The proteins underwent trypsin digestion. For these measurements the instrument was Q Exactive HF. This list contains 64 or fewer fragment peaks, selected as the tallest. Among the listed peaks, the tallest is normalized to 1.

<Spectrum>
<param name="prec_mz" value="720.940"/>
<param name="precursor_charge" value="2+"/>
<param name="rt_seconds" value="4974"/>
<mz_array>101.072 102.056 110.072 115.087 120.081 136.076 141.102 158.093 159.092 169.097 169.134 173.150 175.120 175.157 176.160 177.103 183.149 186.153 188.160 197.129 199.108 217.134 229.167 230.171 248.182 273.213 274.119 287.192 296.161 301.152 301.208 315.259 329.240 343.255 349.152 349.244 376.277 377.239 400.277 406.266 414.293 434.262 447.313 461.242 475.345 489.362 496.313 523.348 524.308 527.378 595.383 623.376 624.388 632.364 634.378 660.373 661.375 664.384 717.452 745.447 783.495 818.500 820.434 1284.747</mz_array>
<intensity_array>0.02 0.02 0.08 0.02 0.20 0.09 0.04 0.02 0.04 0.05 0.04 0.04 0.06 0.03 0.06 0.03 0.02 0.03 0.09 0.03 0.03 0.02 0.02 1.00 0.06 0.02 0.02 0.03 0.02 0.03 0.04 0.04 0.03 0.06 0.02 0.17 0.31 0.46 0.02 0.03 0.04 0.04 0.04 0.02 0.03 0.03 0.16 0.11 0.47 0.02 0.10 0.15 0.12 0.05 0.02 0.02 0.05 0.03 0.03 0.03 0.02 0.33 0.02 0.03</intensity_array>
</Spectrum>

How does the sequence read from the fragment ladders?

The precursor ion at m/z 720.940 carries charge 2+, so its neutral mass is 1439.865 Da.

From a start of water plus a proton (19.018), the y ions read from the C-terminal end:
y1 376.277: +357.259 = K(+229.16)
y2 523.348: +147.071 = F
y3 624.388: +101.040 = T
y5 818.500: +194.112 = perhaps P + P
Delta mass, final y ion to intact peptide (MH+): 622.37 = an unassigned stretch

We read the b series from the N-terminus, starting from a proton (1.007):
b1 377.239: +376.232 = F with the terminal +229.16
b2 524.308: +147.069 = F
b3 623.376: +99.068 = V

These singly charged ions give only part of the sequence: (tmt)-FFV[194.112 Da]TFK(tmt).

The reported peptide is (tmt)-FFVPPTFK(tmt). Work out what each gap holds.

194.112 Da is PP, whose residues add up to 194.106.
Calculated mass 1439.858 Da; observed 1439.865 Da.

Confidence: very high, 98%
What each peak is: 120.081 = imm. F, 169.134 = int. VP-CO, 197.129 = int. VP, 199.108 = int. PT, 230.171 = whole tag, 296.161 = int. PPT, 349.244 = a1, 376.277 = y1, 377.239 = b1, 496.313 = a2, 523.348 = y2, 524.308 = b2, 595.383 = a3, 623.376 = b3, 624.388 = y3, 818.500 = y5